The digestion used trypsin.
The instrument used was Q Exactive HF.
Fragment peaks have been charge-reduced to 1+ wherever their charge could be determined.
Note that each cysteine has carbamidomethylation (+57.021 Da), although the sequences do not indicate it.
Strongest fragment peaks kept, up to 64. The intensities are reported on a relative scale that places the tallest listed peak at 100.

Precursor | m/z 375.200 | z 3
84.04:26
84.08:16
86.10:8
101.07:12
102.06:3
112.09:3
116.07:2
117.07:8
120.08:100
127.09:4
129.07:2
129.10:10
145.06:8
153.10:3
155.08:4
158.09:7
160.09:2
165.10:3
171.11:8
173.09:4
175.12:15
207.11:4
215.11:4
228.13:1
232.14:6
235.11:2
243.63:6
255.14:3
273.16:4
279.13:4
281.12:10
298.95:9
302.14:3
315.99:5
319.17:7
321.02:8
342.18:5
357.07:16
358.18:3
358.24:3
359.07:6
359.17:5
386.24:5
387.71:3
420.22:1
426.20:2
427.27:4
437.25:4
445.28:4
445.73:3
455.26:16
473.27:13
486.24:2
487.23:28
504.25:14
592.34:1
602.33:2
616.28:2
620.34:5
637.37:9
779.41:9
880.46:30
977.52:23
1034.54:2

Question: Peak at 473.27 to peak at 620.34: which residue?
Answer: The spacing of 147.07 matches phenylalanine (F), whose residue mass is 147.07.

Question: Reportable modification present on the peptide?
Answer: None.

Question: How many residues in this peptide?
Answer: Length: 11 residues.

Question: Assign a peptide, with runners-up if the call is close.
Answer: KGSISFQGSGR, near certain, 99%

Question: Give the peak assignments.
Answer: 120.08 immonium F, 487.23 y5-NH3, 84.04 immonium Q-NH3, 84.08 immonium K-NH3, 455.26 b5-H2O, 175.12 y1, 504.25 y5, 473.27 b5, 101.07 immonium Q, 86.10 immonium L/I, 145.06 internal GS, 117.07 internal GS-CO, 319.17 y3, 158.09 y1-NH3, 232.14 y2, 243.63 y5-H2O++, 620.34 b6, 359.17 y4-NH3, 386.24 b4, 215.11 y2-NH3, 207.11 internal SF-CO, 445.28 a5, 273.16 b3, 255.14 b3-H2O, 358.18 y4-H2O, 112.09 immonium R-NH3, 302.14 y3-NH3, 358.24 a4, 486.24 y5-H2O, 235.11 internal SF, 160.09 y3++, 602.33 b6-H2O, 228.13 b5-H2O++, 592.34 a6

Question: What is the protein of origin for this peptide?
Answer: DJ-1/PfpI domain-containing protein (BJF96_g2356, A0AA45APF2), residues 213 to 223; number of other genes with the same peptide: 1.

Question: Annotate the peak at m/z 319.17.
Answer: Peak m/z 319.17 -> y3: the last 3 residues (SGR), charge 1+.

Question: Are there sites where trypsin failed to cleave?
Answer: The number of missed sites is 1: after K1.

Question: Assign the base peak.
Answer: You are looking at immonium F at m/z 120.08, which corresponds to the immonium ion of phenylalanine.